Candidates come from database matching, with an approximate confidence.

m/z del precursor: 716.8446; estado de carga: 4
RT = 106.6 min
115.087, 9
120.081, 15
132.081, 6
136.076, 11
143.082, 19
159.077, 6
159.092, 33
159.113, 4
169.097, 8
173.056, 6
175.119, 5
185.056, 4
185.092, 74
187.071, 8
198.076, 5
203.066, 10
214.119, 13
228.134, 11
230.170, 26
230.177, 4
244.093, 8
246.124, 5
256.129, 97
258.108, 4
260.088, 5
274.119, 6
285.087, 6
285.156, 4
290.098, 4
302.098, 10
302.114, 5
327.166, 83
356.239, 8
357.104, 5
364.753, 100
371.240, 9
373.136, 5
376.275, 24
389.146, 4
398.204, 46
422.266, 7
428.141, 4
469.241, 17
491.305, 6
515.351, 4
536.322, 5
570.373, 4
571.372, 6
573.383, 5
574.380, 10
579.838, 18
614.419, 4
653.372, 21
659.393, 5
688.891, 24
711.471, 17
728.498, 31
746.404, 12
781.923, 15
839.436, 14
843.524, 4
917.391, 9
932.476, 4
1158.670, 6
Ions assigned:
115.087: internal AA-CO
120.081: immonium F
143.082: internal AA
159.077: internal DA-CO
159.092: immonium W
173.056: internal GD
185.056: internal DS-H2O
185.092: b2+
187.071: internal DA
203.066: internal DS
214.119: internal AAA
228.134: a3+
230.170: whole tag
244.093: internal AGD
246.124: internal SW-CO
256.129: b3+
258.108: internal ADA
260.088: internal GDS
274.119: internal SW
285.156: internal AAAA
290.098: internal SDS
302.098: internal DAD
302.114: internal WD
327.166: b4+
356.239: y4-NH3++
364.753: y4++
373.136: internal DADA
376.275: y1+
389.146: internal DSW
398.204: b5+
422.266: y5++
469.241: b6+
515.351: y2-NH3+
536.322: y7++
579.838: y8++
614.419: y3-NH3+
653.372: y9++
688.891: y10++
711.471: y4-NH3+
728.498: y4+
746.404: y11++
781.923: y12++
839.436: y13++
843.524: y5+
932.476: y14++
1158.670: y8+
Best candidate: (ac)-AAAAAAAGDSDSWDADAFSVEDPVRK(tmt) [firm, 99%]
Elemental formula: C120[13C]4H187N32[15N]O45
Monoisotopic mass: 2863.3463 Da
Mass error: +1.0 ppm
Matched intensity: 88%
Backbone bonds with an ion: 16 of 25

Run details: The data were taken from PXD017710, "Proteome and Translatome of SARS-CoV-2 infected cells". The origin of the sample is Homo sapiens. Sample details: run type: fraction series; material: cells; fraction: 2. The sample was digested using trypsin. For these measurements the instrument was Q Exactive HF and fragmentation was done by HCD.